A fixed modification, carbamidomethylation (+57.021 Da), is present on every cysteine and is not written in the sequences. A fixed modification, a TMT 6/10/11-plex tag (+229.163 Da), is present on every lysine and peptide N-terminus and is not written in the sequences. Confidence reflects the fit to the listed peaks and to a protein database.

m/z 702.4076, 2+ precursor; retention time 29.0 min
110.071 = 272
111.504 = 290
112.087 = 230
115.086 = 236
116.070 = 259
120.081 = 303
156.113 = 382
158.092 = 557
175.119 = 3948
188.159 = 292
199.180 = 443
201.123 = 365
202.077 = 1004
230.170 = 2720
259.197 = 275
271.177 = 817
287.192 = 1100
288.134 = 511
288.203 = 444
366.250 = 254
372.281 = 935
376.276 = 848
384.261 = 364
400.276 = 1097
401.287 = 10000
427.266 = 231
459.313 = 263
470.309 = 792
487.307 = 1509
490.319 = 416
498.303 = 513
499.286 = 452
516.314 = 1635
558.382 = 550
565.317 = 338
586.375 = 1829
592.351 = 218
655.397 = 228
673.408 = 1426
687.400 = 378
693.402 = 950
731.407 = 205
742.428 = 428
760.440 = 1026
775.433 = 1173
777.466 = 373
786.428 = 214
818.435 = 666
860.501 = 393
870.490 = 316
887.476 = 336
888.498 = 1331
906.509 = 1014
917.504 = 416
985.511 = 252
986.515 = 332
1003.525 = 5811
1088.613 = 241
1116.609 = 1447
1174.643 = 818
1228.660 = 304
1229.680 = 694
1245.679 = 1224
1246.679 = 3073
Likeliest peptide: GLSVSSQN(+0.98)LIR
Certainty: 0.99
Modifications: deamidation on N8
Chemical formula: C57[13C]4H107N16[15N]O20
Calculated monoisotopic mass: 1402.7983 Da
Share of listed intensity explained: 72%
Bond coverage: 10 of 10
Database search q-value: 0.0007
Source protein: ATP synthase subunit delta (atpH, A0A1Z3W0T4)
Protein positions: 68-78
Measured neutral mass: 1402.801 Da
Stretches of unproven order: none
Fragment ions:
175.12 y1+
288.20 y2+
401.29 y3+
516.31 y4+
731.41 y6+
818.44 y7+
917.50 y8+
287.19 b1+
400.28 b2+
487.31 b3+
586.38 b4+
673.41 b5+
760.44 b6+
888.50 b7+
1003.53 b8+
1116.61 b9+
158.09 y1-NH3+
271.18 y2-NH3+
384.26 y3-NH3+
498.30 y4-H2O+
499.29 y4-NH3+
655.40 b5-H2O+
742.43 b6-H2O+
870.49 b7-H2O+
985.51 b8-H2O+
259.20 a1+
372.28 a2+
459.31 a3+
558.38 a4+
860.50 a7+
1088.61 a9+
693.40 parent-H2O++
201.12 int(LS)
112.09 Imm-R-NH3
230.17 tag ion

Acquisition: The sample originates from Chryseobacterium sp. P567. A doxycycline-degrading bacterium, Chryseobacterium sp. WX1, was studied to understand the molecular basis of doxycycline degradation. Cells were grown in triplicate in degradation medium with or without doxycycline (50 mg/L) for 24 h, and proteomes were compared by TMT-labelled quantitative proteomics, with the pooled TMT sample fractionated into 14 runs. Sample conditions: strain: WX1; material: cells; time: 24 h; medium: doxycycline degradation medium. For digestion, trypsin was used. MS2 spectra: HCD, acquired on Orbitrap Exploris 480.